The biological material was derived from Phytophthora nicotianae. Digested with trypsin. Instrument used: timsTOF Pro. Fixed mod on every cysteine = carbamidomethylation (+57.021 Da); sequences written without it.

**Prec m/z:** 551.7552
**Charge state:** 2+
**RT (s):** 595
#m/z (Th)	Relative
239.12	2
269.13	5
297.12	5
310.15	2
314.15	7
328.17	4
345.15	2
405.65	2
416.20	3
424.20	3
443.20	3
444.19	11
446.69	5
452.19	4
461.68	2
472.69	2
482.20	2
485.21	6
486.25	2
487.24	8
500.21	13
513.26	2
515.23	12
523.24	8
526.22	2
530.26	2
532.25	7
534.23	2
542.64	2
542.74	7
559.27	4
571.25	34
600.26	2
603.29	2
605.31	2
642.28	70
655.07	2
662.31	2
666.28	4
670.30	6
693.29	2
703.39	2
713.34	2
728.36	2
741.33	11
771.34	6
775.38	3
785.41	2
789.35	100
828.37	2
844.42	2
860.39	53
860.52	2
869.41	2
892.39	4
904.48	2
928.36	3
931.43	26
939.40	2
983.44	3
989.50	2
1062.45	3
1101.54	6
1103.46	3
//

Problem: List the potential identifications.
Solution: GNAAFAAGDHAT (99%)

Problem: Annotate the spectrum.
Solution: y3-18 (310.15); b4 (314.15); b5-18 (443.20); b5-17 (444.19); y5-18 (482.20); y5 (500.21); b6-17 (515.23); y11^2 (523.24); b6 (532.25); precursor-18^2 (542.74); y6 (571.25); b7 (603.29); y7 (642.28); y8-18 (771.34); y8 (789.35); y9 (860.39); y10 (931.43); b11 (983.44)